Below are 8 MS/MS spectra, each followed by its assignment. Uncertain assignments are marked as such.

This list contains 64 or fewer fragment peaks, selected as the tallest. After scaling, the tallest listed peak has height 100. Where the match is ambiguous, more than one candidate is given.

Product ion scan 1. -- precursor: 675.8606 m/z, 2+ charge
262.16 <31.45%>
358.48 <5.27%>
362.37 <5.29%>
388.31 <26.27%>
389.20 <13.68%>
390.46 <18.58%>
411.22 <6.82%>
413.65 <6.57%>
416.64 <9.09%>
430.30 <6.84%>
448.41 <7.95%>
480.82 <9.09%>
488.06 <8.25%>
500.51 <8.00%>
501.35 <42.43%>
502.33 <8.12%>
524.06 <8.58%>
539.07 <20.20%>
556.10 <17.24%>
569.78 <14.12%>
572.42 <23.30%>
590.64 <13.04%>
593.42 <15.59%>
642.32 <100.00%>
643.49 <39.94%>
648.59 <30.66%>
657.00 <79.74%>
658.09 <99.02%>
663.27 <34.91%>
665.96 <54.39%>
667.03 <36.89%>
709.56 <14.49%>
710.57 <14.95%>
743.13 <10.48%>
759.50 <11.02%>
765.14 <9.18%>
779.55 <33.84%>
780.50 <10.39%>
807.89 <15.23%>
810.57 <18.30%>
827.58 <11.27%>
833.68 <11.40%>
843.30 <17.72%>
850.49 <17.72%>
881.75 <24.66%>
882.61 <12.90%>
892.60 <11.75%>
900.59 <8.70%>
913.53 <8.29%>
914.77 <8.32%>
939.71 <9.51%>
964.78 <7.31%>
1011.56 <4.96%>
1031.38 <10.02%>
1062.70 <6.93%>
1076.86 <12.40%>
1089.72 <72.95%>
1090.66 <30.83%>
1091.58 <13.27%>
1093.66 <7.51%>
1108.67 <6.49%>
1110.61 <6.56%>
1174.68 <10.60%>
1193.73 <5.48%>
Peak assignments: 262.16 = y2, 388.31 = b3, 390.46 = y7++, 430.30 = b8-H2O++, 488.06 = b9++, 501.35 = b4, 502.33 = b4 M+1, 539.07 = y10++, 572.42 = b5, 642.32 = y6, 643.49 = y6 M+1, 709.56 = b6, 779.55 = y7, 780.50 = y7 M+1, 850.49 = y8, 1089.72 = b10, 1090.66 = b10 M+1
Peptide call: (fo)-VFILAHPAPDSR
Confidence: very likely
Other candidates: nothing close
Formula: C62H95N17O17
Calculated monoisotopic mass: 1349.7092 Da
Error: -1.9 ppm
Bonds covered: 7 of 11
Order not fixed by the main ion series: V1-F2, P7-P9, S11-R12

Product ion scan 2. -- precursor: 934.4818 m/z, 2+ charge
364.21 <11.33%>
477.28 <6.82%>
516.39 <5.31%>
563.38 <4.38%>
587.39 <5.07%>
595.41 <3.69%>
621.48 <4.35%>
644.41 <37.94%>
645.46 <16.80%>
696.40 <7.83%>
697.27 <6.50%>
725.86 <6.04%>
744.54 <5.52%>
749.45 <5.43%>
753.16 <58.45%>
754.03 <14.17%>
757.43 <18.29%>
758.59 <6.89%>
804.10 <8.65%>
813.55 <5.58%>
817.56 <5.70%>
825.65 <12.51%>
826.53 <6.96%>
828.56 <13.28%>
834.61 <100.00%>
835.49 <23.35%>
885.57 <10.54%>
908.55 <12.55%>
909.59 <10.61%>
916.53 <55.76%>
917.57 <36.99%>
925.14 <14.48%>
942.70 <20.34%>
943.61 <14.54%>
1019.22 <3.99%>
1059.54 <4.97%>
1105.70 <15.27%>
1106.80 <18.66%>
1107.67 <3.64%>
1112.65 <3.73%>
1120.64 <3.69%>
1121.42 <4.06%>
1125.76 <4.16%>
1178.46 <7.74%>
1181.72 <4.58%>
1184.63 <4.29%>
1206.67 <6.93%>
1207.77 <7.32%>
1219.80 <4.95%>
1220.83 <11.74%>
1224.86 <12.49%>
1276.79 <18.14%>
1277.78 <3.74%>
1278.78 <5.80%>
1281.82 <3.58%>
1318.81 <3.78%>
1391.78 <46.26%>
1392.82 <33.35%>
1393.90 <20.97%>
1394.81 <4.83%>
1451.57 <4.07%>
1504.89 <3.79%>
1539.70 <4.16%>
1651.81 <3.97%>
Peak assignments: 364.21 = b3, 477.28 = b4, 516.39 = y5, 587.39 = y6, 621.48 = a6, 644.41 = y7, 645.46 = y7 M+1, 696.40 = y15++, 753.16 = y16++, 757.43 = y8, 758.59 = y8 M+1, 828.56 = y9, 834.61 = y17++, 885.57 = y10, 908.55 = b8-H2O, 942.70 = y11, 943.61 = y11 M+1, 1105.70 = y12, 1206.67 = b12-H2O, 1207.77 = b12-NH3, 1219.80 = y13, 1224.86 = b12, 1276.79 = y14, 1277.78 = y14 M+1, 1281.82 = b13, 1391.78 = y15, 1392.82 = y15 M+1, 1504.89 = y16
Peptide call: SIYLN(deam)GNYGGALGANALAK
Confidence: very likely
Other candidates: nothing close
Formula: C83H130N22O27
Calculated monoisotopic mass: 1866.9476 Da
Error: +0.8 ppm
Bonds covered: 13 of 18
Order not fixed by the main ion series: S1-I2, N15-K19

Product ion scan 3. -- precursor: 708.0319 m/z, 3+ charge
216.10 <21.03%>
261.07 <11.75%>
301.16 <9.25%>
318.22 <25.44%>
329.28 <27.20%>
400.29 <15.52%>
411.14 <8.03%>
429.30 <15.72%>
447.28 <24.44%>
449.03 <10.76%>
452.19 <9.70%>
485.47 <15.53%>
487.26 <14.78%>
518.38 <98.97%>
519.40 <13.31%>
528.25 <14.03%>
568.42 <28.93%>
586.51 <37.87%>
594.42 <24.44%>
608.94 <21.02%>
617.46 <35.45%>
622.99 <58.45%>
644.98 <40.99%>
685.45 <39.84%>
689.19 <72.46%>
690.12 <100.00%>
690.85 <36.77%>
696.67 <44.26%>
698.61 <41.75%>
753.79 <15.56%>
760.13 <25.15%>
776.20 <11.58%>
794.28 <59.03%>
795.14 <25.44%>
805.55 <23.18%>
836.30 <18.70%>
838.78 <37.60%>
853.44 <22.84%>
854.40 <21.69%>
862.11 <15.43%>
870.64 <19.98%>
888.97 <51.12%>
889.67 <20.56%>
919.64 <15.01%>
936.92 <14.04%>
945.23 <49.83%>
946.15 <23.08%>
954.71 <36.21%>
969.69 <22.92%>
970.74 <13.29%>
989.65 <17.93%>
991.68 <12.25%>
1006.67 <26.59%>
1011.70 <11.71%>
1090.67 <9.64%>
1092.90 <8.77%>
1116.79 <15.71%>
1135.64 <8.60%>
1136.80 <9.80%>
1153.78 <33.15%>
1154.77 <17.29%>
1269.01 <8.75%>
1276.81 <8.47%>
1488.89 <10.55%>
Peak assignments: 216.10 = b2, 329.28 = b3, 400.29 = b4, 429.30 = y3-H2O, 447.28 = y3, 485.47 = b10++, 487.26 = b5, 518.38 = y4, 519.40 = y4 M+1, 568.42 = b6-H2O or y10-H2O++, 586.51 = b6, 617.46 = y5, 685.45 = b7, 753.79 = b15++, 760.13 = y14-H2O++, 794.28 = b16-H2O++, 805.55 = y7, 838.78 = b17++, 862.11 = y16++, 870.64 = b9, 919.64 = y8, 945.23 = y18-H2O++, 969.69 = b10, 970.74 = b10 M+1, 989.65 = y9-NH3, 1006.67 = y9, 1116.79 = b11, 1135.64 = y10-H2O, 1153.78 = y10, 1154.77 = y10 M+1, 1488.89 = b15-NH3
Peptide call: SQIASVVANVFSNTSVAE(cam)NK
Confidence: likely
Other candidates: SQIASVVANVFSNTSVAENK(cam) (long shot)
The doubt is over which residue is modified.

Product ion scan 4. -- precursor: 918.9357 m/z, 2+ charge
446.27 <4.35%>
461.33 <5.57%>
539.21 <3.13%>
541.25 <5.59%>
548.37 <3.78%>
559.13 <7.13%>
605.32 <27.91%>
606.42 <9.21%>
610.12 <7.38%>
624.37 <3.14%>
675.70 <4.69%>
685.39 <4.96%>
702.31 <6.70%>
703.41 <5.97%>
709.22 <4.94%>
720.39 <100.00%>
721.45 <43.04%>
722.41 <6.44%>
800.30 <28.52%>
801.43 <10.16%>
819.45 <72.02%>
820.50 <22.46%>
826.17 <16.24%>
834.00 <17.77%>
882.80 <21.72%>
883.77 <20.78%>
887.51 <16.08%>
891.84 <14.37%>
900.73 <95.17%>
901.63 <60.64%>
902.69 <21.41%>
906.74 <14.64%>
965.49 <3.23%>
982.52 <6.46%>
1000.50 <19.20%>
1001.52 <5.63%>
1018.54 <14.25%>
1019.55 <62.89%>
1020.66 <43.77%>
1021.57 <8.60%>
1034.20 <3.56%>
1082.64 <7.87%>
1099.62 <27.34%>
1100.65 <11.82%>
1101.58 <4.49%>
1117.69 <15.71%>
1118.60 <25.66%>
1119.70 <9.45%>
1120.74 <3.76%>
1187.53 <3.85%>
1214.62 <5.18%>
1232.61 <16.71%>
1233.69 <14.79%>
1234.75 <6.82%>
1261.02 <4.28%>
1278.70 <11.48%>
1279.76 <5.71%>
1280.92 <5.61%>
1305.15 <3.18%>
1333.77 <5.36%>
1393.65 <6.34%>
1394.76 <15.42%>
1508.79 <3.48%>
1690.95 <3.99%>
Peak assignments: 461.33 = y4, 541.25 = b6-H2O, 548.37 = y5, 559.13 = b6, 605.32 = y6, 606.42 = y6 M+1, 720.39 = y7, 721.45 = y7 M+1, 800.30 = b8-H2O, 819.45 = y8, 820.50 = y8 M+1, 834.00 = y16++, 887.51 = b9-H2O, 1000.50 = b10-H2O, 1018.54 = b10, 1019.55 = y10, 1020.66 = y10 M+1, 1099.62 = b11-H2O, 1117.69 = b11, 1118.60 = y11, 1119.70 = y11 M+1, 1214.62 = b12-H2O, 1232.61 = b12, 1233.69 = b12 M+1, 1278.70 = y12, 1279.76 = y12 M+1, 1393.65 = y13, 1508.79 = y14, 1690.95 = b17
Peptide call: IGTGDDC(cam)VSIVN(deam)GSSNIK
Confidence: near certain
Other candidates: nothing close
Formula: C74H125N21O31S
Calculated monoisotopic mass: 1835.8571 Da
Error: -0.1 ppm
Bonds covered: 12 of 17
Order not fixed by the main ion series: I1-G2, T3-G4, S9-I10, S15-I17

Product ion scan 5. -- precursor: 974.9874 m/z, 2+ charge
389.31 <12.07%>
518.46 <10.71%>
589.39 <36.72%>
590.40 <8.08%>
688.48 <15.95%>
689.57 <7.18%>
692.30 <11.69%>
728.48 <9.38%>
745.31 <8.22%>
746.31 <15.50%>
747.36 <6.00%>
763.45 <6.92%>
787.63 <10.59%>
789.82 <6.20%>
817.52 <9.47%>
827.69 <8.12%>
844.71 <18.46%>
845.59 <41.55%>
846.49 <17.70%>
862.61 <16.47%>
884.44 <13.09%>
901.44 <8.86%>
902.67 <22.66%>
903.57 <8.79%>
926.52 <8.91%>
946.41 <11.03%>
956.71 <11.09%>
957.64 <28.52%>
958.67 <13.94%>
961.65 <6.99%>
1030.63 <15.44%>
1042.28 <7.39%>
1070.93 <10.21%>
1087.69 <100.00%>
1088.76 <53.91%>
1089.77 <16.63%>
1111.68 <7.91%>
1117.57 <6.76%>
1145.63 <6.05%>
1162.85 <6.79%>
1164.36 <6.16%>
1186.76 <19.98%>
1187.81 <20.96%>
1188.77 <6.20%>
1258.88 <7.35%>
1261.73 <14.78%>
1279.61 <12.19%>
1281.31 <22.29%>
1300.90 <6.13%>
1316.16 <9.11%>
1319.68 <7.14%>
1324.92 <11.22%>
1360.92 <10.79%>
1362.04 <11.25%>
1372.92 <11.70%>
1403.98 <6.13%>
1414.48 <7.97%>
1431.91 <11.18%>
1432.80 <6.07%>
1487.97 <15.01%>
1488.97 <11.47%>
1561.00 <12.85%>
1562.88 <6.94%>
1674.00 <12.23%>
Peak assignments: 389.31 = y3, 518.46 = y4, 589.39 = y5, 590.40 = y5 M+1, 688.48 = y6, 689.57 = y6 M+1, 692.30 = b6, 763.45 = b7, 787.63 = y7, 844.71 = y16++ or b8-H2O, 862.61 = b8, 901.44 = b9-H2O, 902.67 = y8, 903.57 = y8 M+1, 1030.63 = y9 or b10-NH3, 1087.69 = y10, 1088.76 = y10 M+1, 1145.63 = b11-NH3, 1162.85 = b11, 1186.76 = y11, 1261.73 = b12, 1360.92 = b13, 1362.04 = b13 M+1, 1372.92 = y13, 1403.98 = a14, 1431.91 = b14, 1432.80 = b14 M+1, 1487.97 = y14, 1488.97 = y14 M+1, 1561.00 = b15, 1674.00 = b16
Peptide call: (cam)-GFSIDDAVGQDVVAELTR
Confidence: long shot
Other candidates: GFSID(cam)DAVGQDVVAELTR (long shot); GFSIDD(cam)AVGQDVVAELTR (long shot)
The doubt is over which residue is modified.

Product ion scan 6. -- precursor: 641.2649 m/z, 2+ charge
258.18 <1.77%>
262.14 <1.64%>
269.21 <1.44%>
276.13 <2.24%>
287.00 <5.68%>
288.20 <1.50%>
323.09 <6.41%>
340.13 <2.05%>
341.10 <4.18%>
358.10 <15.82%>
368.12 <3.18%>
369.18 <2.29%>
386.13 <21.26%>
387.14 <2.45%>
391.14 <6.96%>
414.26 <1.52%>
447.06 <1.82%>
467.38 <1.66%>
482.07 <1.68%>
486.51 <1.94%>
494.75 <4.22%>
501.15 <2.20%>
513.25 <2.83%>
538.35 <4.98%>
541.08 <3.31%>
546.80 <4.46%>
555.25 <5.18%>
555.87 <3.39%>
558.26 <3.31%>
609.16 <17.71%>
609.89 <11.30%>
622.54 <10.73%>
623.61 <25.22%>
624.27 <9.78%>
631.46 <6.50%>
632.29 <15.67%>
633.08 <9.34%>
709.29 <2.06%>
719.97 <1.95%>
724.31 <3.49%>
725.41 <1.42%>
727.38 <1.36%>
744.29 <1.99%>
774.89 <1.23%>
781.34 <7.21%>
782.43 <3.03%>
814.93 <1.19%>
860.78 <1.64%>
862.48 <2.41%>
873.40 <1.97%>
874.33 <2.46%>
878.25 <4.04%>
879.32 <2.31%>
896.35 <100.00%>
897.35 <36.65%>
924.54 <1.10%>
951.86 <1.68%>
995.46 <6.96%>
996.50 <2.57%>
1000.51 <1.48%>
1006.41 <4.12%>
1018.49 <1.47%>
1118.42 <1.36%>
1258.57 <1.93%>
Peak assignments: 276.13 = y2, 287.00 = b3, 358.10 = a4, 368.12 = b4-H2O, 386.13 = b4, 387.14 = b4 M+1, 391.14 = y3, 501.15 = b5, 538.35 = y4, 555.25 = y10++, 558.26 = b6, 609.16 = y5, 632.29 = precursor-H2O++, 724.31 = y6, 725.41 = y6 M+1, 744.29 = b8, 781.34 = y7, 782.43 = y7 M+1, 874.33 = b9-NH3, 878.25 = y8-H2O, 896.35 = y8, 897.35 = y8 M+1, 995.46 = y9, 996.50 = y9 M+1, 1006.41 = b10
Peptide call: GDNVN(deam)GDAFDEK
Confidence: near certain
Other candidates: nothing close
Formula: C52H76N14O24
Calculated monoisotopic mass: 1280.5157 Da
Error: -0.3 ppm
Bonds covered: 9 of 11
Order not fixed by the main ion series: G1-D2, E11-K12

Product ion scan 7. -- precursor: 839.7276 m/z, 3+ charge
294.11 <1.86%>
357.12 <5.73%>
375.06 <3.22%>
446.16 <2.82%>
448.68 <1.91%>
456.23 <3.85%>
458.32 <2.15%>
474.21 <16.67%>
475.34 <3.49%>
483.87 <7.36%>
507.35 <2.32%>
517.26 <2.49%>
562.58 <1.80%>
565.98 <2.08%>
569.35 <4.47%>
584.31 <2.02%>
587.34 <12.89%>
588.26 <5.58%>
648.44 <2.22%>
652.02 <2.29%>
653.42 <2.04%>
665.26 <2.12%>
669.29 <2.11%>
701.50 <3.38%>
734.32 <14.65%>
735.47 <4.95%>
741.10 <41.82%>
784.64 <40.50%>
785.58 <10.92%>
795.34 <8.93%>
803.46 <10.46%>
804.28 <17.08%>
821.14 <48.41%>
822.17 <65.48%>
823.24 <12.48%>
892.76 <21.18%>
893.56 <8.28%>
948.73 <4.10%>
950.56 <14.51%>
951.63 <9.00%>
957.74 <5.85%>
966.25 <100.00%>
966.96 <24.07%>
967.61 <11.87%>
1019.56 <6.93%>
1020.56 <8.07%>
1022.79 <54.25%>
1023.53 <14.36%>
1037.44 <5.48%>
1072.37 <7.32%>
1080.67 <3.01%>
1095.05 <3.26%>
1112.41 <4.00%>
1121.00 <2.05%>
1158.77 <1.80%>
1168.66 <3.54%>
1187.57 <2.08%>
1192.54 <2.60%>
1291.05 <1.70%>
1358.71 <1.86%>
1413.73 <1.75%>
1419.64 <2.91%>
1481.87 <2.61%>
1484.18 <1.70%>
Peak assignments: 357.12 = b4-H2O, 375.06 = b4, 456.23 = b5-H2O, 474.21 = b5, 475.34 = b5 M+1, 483.87 = y8++, 569.35 = b6-H2O, 584.31 = y10++, 587.34 = b6, 588.26 = b6 M+1, 653.42 = y5, 734.32 = b7, 735.47 = b7 M+1, 741.10 = y13++, 784.64 = y14++, 892.76 = y16++, 950.56 = b9, 951.63 = b9 M+1, 966.25 = y17++, 1019.56 = b10-H2O, 1022.79 = y18++, 1037.44 = b10, 1072.37 = y19++, 1080.67 = y9, 1419.64 = b14-H2O
Peptide call: (fo)-SSGDVLFDTSPDTSNPDTFLVFK
Confidence: toss-up
Other candidates: SS(fo)GDVLFDTSPDTSNPDTFLVFK (long shot); S(fo)SGDVLFDTSPDTSNPDTFLVFK (long shot)
The doubt is over which residue is modified.

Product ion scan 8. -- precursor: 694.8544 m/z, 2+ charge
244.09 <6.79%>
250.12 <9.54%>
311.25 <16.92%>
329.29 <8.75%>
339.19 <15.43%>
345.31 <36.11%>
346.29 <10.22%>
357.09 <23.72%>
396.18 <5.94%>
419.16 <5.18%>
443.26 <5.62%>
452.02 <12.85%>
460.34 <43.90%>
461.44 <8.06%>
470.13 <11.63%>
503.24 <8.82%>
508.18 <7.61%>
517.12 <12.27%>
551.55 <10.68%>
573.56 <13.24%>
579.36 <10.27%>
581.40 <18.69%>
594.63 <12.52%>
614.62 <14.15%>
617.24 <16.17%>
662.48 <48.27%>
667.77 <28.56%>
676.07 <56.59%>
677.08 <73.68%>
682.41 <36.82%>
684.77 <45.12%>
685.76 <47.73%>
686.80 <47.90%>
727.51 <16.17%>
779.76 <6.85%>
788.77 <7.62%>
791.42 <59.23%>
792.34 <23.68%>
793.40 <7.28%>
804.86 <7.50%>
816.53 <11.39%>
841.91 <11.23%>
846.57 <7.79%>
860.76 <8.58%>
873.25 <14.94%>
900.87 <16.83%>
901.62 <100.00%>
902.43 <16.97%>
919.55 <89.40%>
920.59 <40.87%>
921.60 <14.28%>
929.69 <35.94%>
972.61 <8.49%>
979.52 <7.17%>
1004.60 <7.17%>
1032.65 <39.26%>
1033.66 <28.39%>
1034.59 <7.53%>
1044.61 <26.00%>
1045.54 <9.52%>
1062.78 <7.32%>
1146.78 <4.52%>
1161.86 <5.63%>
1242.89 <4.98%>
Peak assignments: 244.09 = b2, 329.29 = a3, 339.19 = b3-H2O, 345.31 = y3, 396.18 = y7++, 443.26 = y4-NH3, 460.34 = y4, 461.44 = y4 M+1, 517.12 = y9++, 551.55 = b10++, 573.56 = y10++, 581.40 = b5-NH3, 662.48 = y6, 685.76 = precursor-H2O++, 686.80 = precursor-NH3++, 727.51 = b6, 791.42 = y7, 792.34 = y7 M+1, 919.55 = y8, 920.59 = y8 M+1, 929.69 = b8, 1032.65 = y9, 1033.66 = y9 M+1, 1044.61 = b9, 1045.54 = b9 M+1
Peptide call: (fo)-NTIIKESDDGLR
Confidence: toss-up
Other candidates: NT(fo)IIKESDDGLR (long shot)
The doubt is over which residue is modified.

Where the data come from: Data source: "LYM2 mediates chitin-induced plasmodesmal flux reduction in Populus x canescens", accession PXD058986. The sample under study is from Populus tremula x Populus alba. Digestion was done with trypsin. Measurements were performed with LTQ Orbitrap Velos as the instrument. Fragment masses are of low resolution, good to about 0.5 m/z.